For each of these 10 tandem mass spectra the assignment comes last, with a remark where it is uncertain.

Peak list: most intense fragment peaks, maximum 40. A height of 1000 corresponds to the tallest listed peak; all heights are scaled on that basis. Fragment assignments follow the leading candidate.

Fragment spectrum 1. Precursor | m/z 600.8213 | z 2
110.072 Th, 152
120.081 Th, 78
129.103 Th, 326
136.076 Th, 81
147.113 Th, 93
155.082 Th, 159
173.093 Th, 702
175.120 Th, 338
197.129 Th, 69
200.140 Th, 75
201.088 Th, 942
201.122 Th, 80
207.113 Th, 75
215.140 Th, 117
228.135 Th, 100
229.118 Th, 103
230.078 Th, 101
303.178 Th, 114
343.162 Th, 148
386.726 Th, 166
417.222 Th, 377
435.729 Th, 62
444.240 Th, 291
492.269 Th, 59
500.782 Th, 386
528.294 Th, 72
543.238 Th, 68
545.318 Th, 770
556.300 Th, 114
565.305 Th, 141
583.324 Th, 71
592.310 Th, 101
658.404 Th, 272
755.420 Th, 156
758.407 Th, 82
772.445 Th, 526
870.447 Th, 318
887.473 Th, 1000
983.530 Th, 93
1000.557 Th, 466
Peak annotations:
| m/z | ion |
|---|---|
| 175.120 | y1 +R |
| 303.178 | y2 +Q |
| 417.222 | y3 +N |
| 545.318 | y4 +K |
| 658.404 | y5 +I |
| 772.445 | y6 +N |
| 386.726 | y6(2+) |
| 887.473 | y7 +D |
| 444.240 | y7(2+) |
| 1000.557 | y8 +I |
| 500.782 | y8(2+) |
| 565.305 | y9(2+) +E |
| 201.088 | b2 +AE |
| 543.238 | b5 +IDN |
| 528.294 | y4-NH3 |
| 755.420 | y6-NH3 |
| 870.447 | y7-NH3 |
| 435.729 | y7-NH3(2+) |
| 983.530 | y8-NH3 |
| 492.269 | y8-NH3(2+) |
| 556.300 | y9-H2O(2+) |
| 173.093 | a2 |
| 592.310 | precursor-NH3(2+) |
| 200.140 | NI-CO internal |
| 201.122 | ID-CO internal |
| 228.135 | NI internal |
| 229.118 | ID internal |
| 230.078 | DN internal |
| 343.162 | IDN internal |
Interpretation: AEIDNIKNQR (99%)
Chemical formula: C49H85N17O18; Backbone bonds with an ion: 9 of 9; Termini: one end was not made by the enzyme; Residues the ladder does not order: none

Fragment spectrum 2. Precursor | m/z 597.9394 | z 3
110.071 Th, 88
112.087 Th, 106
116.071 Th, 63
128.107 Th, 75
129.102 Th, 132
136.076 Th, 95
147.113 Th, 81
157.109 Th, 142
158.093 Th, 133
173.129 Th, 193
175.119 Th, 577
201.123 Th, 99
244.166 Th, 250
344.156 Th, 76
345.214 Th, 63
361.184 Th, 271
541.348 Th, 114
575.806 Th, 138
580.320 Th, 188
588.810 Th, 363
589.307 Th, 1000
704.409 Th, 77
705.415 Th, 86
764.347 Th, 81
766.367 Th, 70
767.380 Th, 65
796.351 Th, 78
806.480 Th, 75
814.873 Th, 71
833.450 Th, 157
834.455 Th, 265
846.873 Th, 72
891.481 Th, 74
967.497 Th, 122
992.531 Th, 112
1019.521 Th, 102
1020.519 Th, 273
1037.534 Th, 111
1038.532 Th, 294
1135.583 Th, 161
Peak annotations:
| m/z | ion |
|---|---|
| 147.113 | y1 +K |
| 244.166 | y2 +P |
| 345.214 | y3 +T |
| 796.351 | y17(2+) |
| 846.873 | y18(2+) +T |
| 201.123 | b2 +VT |
| 129.102 | y1-H2O |
| 764.347 | y17-CH4SO(2+) |
| 814.873 | y18-CH4SO(2+) |
| 173.129 | a2 |
Interpretation: VTASM[Oxidation]DSGAGGTSTSVTPK, carrying a sodium ion in place of a proton (+21.982 Da) at an undetermined site (40%)

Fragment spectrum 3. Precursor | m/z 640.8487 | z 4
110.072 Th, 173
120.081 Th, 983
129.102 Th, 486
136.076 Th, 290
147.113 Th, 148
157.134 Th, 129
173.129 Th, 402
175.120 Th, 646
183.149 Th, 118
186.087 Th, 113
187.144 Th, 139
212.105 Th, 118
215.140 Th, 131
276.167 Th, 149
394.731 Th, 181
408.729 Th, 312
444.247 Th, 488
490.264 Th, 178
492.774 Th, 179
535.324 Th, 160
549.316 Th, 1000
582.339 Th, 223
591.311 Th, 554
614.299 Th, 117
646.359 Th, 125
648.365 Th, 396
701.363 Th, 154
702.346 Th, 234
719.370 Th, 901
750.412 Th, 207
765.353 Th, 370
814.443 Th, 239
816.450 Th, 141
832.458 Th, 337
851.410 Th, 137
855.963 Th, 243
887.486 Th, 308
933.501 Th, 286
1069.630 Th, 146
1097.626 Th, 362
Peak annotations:
| m/z | ion |
|---|---|
| 175.120 | y1 +R |
| 490.264 | y4 +TVD |
| 591.311 | y5 +T |
| 719.370 | y6 +Q |
| 832.458 | y7 +I |
| 933.501 | y8 +T |
| 582.339 | b5 |
| 816.450 | b7 +PH |
| 408.729 | b7(2+) |
| 887.486 | b8 +A |
| 444.247 | b8(2+) |
| 492.774 | b9(2+) +P |
| 1097.626 | b10 +I |
| 549.316 | b10(2+) |
| 648.365 | b12(2+) +PT |
| 750.412 | b14(2+) +FG |
| 814.443 | b15(2+) +Q |
| 701.363 | y6-H2O |
| 702.346 | y6-NH3 |
| 120.081 | b2-NH3(2+) |
| 855.963 | b16-H2O(2+) |
| 1069.630 | a10 |
| 186.087 | GQ internal |
| 187.144 | TI-CO internal |
| 215.140 | TI internal |
| 110.072 | immonium H |
Interpretation: RVPTQPHAPIPTFGQTIQTTVDR (99%)
Chemical formula: C113H182N34O34; Backbone bonds with an ion: 13 of 22; Termini: one end was not made by the enzyme; Residues the ladder does not order: R1-Q5, P6-H7, P11-T12, F13-G14, T20-D22

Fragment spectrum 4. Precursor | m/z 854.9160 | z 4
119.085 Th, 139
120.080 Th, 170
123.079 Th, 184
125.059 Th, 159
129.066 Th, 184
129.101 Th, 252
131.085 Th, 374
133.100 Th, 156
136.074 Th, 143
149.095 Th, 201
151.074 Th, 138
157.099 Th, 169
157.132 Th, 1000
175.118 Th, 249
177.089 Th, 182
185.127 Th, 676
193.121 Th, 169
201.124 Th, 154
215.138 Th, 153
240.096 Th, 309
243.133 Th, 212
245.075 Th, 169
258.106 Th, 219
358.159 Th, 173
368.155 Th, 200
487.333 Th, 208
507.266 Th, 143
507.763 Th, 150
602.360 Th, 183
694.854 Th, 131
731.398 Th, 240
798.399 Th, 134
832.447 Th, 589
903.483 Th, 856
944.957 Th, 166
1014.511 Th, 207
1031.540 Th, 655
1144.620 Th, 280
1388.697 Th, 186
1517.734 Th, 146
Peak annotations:
| m/z | ion |
|---|---|
| 175.118 | y1 +R |
| 487.333 | y4 +AKL |
| 602.360 | y5 +D |
| 731.398 | y6 +E |
| 832.447 | y7 +T |
| 903.483 | y8 +A |
| 1031.540 | y9 +Q |
| 1144.620 | y10 +L |
| 1388.697 | y12 +DE |
| 694.854 | y12(2+) |
| 1517.734 | y13 +E |
| 944.957 | y16(2+) +EEL |
| 185.127 | b2 +AL |
| 798.399 | b7 |
| 1014.511 | y9-NH3 |
| 507.266 | y9-H2O(2+) |
| 507.763 | y9-NH3(2+) |
| 157.132 | a2 |
| 215.138 | LE-CO internal |
| 240.096 | EQ-H2O internal |
| 243.133 | LE internal |
| 245.075 | ED internal |
| 258.106 | EQ internal |
| 358.159 | VEE internal |
Interpretation: ALEQQVEEMKTQLEELEDELQATEDAKLR (90%)
Chemical formula: C143H238N38O56S; Backbone bonds with an ion: 13 of 28; Residues the ladder does not order: A1-L2, E3-E7, E8-L13, E14-L16, D18-E19, A26-L28

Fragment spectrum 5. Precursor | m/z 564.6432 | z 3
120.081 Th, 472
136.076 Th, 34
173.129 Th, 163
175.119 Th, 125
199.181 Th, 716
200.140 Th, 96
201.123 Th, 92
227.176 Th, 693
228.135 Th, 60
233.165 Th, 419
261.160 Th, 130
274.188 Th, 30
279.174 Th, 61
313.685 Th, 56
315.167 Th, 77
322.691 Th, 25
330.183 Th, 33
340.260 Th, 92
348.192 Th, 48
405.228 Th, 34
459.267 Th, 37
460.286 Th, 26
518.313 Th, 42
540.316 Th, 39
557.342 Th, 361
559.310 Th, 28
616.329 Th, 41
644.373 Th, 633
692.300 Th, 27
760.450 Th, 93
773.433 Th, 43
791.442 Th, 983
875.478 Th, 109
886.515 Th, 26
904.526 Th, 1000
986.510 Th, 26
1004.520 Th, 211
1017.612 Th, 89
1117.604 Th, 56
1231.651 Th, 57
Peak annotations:
| m/z | ion |
|---|---|
| 175.119 | y1 +R |
| 274.188 | y2 +V |
| 405.228 | y3 +M |
| 518.313 | y4 +L |
| 760.450 | y6 +GK[Carbamidomethyl] |
| 875.478 | y7 +D |
| 1004.520 | y8 +E |
| 1117.604 | y9 +I |
| 559.310 | y9(2+) |
| 1231.651 | y10 +N |
| 616.329 | y10(2+) |
| 261.160 | b2 +FI |
| 348.192 | b3 +S |
| 986.510 | y8-H2O |
| 330.183 | b3-H2O |
| 233.165 | a2 |
| 315.167 | SLN internal |
| 120.081 | immonium F |
Interpretation: FISLNIEDGK[Carbamidomethyl]LMVR (75%)

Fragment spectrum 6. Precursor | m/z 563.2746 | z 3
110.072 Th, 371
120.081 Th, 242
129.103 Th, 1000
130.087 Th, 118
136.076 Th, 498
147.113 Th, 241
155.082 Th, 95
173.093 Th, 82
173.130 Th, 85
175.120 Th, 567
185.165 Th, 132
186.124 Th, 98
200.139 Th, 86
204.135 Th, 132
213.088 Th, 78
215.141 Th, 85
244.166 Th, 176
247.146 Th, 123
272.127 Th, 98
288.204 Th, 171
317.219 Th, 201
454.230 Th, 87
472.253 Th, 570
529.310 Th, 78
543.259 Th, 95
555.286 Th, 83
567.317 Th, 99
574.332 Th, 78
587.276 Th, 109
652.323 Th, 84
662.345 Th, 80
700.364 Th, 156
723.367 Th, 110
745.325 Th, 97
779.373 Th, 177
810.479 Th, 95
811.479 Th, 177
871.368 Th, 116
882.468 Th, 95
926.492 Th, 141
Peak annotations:
| m/z | ion |
|---|---|
| 175.120 | y1 +R |
| 472.253 | y4 +PAE |
| 587.276 | y5 +D |
| 700.364 | y6 +L |
| 745.325 | b9 |
| 871.368 | b11-H2O |
Interpretation: RSGGGAGSN[Deamidated]GSVLDPAER (85%)
Chemical formula: C66H110N24O28; Backbone bonds with an ion: 5 of 17; Residues the ladder does not order: R1-N9, G10-V12, P15-E17

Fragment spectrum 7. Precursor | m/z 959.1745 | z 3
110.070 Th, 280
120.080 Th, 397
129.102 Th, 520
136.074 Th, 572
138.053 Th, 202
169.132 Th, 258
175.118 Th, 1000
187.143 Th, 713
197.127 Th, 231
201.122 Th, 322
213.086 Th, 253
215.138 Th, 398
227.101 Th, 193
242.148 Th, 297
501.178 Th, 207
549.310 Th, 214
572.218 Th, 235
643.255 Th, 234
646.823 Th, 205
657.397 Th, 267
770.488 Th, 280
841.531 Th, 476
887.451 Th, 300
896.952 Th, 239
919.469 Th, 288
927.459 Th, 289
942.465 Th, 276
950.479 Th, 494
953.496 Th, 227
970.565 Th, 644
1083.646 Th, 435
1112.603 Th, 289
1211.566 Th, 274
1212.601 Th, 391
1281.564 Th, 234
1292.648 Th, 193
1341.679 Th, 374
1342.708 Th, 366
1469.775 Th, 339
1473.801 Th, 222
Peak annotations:
| m/z | ion |
|---|---|
| 175.118 | y1 +R |
| 657.397 | y5 |
| 770.488 | y6 +L |
| 841.531 | y7 +A |
| 970.565 | y8 +E |
| 1083.646 | y9 +L |
| 1469.775 | y12 +QEE |
| 215.138 | b2 +TL |
| 1292.648 | b11 |
| 646.823 | b11(2+) |
| 197.127 | b2-H2O |
| 919.469 | b8-H2O |
| 887.451 | b15-H2O(2+) |
| 1341.679 | b23-H2O(2+) |
| 187.143 | a2 |
| 242.148 | QL internal |
| 110.070 | immonium H |
Interpretation: TLAEEQHKNQLLQEELEALQLQLR at M+1 (40%) / TLAEEQHKNQLLQ[Deamidated]EELEALQLQLR (25%)
Either deamidation, or the instrument picked a heavier isotope.

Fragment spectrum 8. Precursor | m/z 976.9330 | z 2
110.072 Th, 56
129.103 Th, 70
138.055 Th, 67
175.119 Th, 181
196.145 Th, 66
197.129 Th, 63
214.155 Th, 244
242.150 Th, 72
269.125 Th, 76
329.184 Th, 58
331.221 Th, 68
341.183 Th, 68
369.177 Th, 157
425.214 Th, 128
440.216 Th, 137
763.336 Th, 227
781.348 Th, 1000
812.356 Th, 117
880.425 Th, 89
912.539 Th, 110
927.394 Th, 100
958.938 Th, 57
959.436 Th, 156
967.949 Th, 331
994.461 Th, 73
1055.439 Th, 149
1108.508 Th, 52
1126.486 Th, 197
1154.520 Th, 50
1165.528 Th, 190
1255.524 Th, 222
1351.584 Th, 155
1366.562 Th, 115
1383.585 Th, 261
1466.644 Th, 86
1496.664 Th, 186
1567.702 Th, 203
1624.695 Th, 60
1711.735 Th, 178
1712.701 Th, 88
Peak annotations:
| m/z | ion |
|---|---|
| 175.119 | y1 +R |
| 781.348 | y7 |
| 880.425 | y8 +V |
| 994.461 | y9 +N |
| 1108.508 | y10 +N |
| 1165.528 | y11 +G |
| 1351.584 | y13 +GE |
| 1624.695 | y16 +GTD |
| 1711.735 | y17 +S |
| 242.150 | b2 +QI |
| 329.184 | b3 +S |
| 763.336 | y7-H2O |
| 369.177 | b4-NH3 |
| 1055.439 | b11-H2O |
| 1154.520 | b12-H2O |
| 214.155 | a2 |
Interpretation: QISGTDGEGNNVP[Oxidation]SGDFSR (25%)

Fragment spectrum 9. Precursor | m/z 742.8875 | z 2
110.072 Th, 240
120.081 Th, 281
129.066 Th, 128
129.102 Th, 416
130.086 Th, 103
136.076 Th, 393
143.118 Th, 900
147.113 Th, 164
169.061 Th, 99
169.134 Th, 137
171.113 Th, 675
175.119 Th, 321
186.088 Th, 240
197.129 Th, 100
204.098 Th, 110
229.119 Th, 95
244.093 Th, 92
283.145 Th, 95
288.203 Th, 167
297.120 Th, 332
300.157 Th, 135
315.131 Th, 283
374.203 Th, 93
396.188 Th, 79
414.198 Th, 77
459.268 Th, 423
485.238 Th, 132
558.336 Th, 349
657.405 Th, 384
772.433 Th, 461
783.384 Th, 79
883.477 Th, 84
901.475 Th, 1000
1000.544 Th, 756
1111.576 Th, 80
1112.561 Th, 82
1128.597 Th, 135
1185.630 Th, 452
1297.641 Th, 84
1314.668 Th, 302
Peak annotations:
| m/z | ion |
|---|---|
| 175.119 | y1 +R |
| 288.203 | y2 +L |
| 459.268 | y4 +GN |
| 558.336 | y5 +V |
| 657.405 | y6 +V |
| 772.433 | y7 +D |
| 901.475 | y8 +E |
| 1000.544 | y9 +V |
| 1128.597 | y10 +Q |
| 1185.630 | y11 +G |
| 1314.668 | y12 +E |
| 171.113 | b2 +AV |
| 300.157 | b3 +E |
| 485.238 | b5 +GQ |
| 1111.576 | y10-NH3 |
| 1297.641 | y12-NH3 |
| 143.118 | a2 |
| 186.088 | GQ internal |
| 229.119 | VE internal |
| 297.120 | EGQ-H2O internal |
| 315.131 | EGQ internal |
| 414.198 | VEGQ internal |
Interpretation: AVEGQVEDVVGNLR (99%)
Chemical formula: C62H105N19O23; Backbone bonds with an ion: 11 of 13; Termini: one end was not made by the enzyme; Residues the ladder does not order: A1-V2, G11-N12

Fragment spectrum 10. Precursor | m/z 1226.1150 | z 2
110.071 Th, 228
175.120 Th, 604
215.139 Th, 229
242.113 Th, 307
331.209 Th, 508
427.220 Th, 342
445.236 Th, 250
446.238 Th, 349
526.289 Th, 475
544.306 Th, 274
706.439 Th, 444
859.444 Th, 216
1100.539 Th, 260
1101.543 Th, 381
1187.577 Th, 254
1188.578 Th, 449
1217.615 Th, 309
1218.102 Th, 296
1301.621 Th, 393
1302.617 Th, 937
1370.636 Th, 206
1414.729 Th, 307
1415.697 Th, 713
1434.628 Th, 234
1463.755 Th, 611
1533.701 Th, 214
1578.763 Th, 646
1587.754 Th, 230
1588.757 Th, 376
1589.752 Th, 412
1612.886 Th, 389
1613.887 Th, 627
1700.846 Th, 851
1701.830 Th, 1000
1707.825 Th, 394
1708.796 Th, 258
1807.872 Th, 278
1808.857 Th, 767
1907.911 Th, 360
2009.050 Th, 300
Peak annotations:
| m/z | ion |
|---|---|
| 175.120 | y1 +R |
| 331.209 | y3 +GV |
| 446.238 | y4 +N[Deamidated] |
| 859.444 | y8 |
| 1101.543 | y11 +GNA |
| 1188.578 | y12 +S |
| 1302.617 | y13 +N |
| 1415.697 | y14 +L |
| 1578.763 | y15 +Y |
| 1707.825 | y16 +E |
| 1808.857 | y17 +T |
| 1907.911 | y18 +V |
| 215.139 | b2 +LT |
| 445.236 | b4 +ET |
| 544.306 | b5 +V |
| 427.220 | b4-H2O |
| 526.289 | b5-H2O |
| 1217.615 | precursor-NH3(2+) |
Interpretation: LTETVVTEYLNSGNANEAVN[Deamidated]GVR (90%)
Chemical formula: C103H167N29O40; Backbone bonds with an ion: 14 of 22; Residues the ladder does not order: L1-T2, E3-T4, G13-A15, N16-V19, G21-V22

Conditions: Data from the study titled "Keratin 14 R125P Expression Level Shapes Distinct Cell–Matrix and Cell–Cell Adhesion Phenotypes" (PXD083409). Taxon: Homo sapiens. Proteolysis was carried out with trypsin. Data acquired on Q Exactive HF.